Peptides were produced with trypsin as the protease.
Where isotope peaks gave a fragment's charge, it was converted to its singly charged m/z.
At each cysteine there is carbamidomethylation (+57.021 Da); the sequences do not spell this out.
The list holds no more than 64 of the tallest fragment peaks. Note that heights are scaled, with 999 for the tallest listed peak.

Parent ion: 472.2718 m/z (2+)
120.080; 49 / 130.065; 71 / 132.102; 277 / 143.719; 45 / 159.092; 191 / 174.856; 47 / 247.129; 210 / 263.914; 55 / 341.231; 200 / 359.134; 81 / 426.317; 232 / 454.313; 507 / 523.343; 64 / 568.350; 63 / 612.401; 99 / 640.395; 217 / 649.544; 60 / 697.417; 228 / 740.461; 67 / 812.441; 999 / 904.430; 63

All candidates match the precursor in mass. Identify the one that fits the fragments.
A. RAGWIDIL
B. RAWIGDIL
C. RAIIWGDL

Option C. b and y ions matched in the spectrum: 2 for A, 2 for B and 7 for C.

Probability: 99%
Fragment ions:
| m/z | ion |
|---|---|
| 812.441 | b7 |
| 454.313 | b4 |
| 132.102 | y1 |
| 426.317 | a4 |
| 697.417 | b6 |
| 640.395 | b5 |
| 247.129 | y2 |
| 341.231 | b3 |
| 159.092 | imm(W) |
| 612.401 | a5 |
| 359.134 | int. WGD |